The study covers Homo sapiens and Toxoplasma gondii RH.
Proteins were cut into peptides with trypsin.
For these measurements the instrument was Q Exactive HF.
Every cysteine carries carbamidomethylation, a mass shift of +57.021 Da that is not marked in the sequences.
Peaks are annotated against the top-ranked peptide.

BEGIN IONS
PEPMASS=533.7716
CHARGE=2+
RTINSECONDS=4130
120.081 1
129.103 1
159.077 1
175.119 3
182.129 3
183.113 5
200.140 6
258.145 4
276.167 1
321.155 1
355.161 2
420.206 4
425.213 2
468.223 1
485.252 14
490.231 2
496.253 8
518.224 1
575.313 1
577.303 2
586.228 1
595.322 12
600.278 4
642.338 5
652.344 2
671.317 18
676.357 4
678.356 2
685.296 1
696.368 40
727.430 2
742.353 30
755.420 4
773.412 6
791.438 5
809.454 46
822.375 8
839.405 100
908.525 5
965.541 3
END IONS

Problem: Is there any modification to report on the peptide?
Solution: Modifications to report: none.

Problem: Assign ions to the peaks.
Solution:
mz,ion
839.41,y7
742.35,y6
671.32,y5
485.25,y3
822.38,y7-NH3
200.14,a2
600.28,y4
420.21,y7(2+)
175.12,y1
355.16,int(PAAD)
120.08,F immonium
468.22,y3-NH3
518.22,int(PAADY)

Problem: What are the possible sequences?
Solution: QVPAADYFR
Posterior probability: 99%
Alternative assignments: -
Probably co-isolated: TGVLTVASYR (2+), giving b2 159.08, b3 258.15, y3 425.21, y4 496.25, y5 595.32, y6 696.37, y7 809.45, y8 908.53, y9 965.54